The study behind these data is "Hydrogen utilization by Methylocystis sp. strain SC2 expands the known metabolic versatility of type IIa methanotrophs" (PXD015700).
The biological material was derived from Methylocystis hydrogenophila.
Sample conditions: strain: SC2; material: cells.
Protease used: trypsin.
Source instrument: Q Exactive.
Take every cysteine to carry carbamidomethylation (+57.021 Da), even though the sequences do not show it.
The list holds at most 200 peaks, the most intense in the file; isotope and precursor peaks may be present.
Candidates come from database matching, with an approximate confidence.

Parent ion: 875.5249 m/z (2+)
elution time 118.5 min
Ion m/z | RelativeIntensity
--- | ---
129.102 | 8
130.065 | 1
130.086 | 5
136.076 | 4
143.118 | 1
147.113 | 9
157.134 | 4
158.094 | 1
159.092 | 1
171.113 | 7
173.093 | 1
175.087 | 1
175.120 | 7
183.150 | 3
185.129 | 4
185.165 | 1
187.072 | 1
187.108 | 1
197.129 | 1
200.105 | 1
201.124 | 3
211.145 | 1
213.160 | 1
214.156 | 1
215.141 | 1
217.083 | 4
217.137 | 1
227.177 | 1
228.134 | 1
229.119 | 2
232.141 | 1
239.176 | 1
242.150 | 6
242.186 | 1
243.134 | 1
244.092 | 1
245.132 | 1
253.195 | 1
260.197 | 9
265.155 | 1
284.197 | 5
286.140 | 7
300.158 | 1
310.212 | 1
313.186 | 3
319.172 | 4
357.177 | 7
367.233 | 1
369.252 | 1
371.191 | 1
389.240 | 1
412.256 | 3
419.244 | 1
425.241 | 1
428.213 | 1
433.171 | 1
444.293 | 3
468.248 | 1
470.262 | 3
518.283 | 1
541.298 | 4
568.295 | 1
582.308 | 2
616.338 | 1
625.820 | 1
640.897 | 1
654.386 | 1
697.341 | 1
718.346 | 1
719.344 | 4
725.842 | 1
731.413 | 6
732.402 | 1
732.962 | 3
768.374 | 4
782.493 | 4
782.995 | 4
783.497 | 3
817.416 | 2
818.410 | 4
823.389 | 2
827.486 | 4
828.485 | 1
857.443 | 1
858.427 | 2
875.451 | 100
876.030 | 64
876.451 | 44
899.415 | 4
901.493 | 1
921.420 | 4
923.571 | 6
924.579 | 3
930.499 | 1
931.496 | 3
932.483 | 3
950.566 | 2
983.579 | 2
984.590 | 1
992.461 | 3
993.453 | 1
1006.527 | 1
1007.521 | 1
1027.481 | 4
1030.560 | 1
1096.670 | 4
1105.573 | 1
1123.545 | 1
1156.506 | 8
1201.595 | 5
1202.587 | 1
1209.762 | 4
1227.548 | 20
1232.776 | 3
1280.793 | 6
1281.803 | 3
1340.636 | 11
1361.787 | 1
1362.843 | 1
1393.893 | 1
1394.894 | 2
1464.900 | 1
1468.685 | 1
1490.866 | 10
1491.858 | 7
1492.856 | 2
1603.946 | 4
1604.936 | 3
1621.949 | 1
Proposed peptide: ADVALALLRPLVEELK
ID confidence: 99%
Modified residues: none | Precursor error: -2.7 ppm | Explained intensity: 27% | Bond coverage: 12 of 15 | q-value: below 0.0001 | Source protein: Cytochrome c domain-containing protein (EHO51_13280, A0A3G8M8G8) | Residues: 445-460 | Measured neutral mass: 1749.035 Da | Residues whose order the peaks leave open: A1-D2, P10-V12
Fragment ions: y1 = 147.113 | y2 = 260.197 | y3 = 389.240 | y4 = 518.283 | y7 = 827.486 | y8 = 983.579 | y9 = 1096.670 | y10 = 1209.762 | y11 = 1280.793 | y11(2+) = 640.897 | y12 = 1393.893 | y13 = 1464.900 | y13(2+) = 732.962 | y14(2+) = 782.493 | b2 = 187.072 | b3 = 286.140 | b4 = 357.177 | b5 = 470.262 | b6 = 541.298 | b7 = 654.386 | b9 = 923.571 | b12 = 1232.776 | b14 = 1490.866 | b15 = 1603.946 | y1-H2O = 129.102 | y1-NH3 = 130.086 | y2-H2O = 242.186 | internal VAL = 284.197 | internal PLV = 310.212 | internal ALAL = 369.252 | internal PLVEE = 568.295 | y14(2+)+i = 782.995 | y14(2+)+2i = 783.497 | y7+i = 828.485 | b9+i = 924.579 | y8+i = 984.590 | y11+i = 1281.803 | y12+i = 1394.894 | b14+i = 1491.858 | b14+2i = 1492.856 | b15+i = 1604.936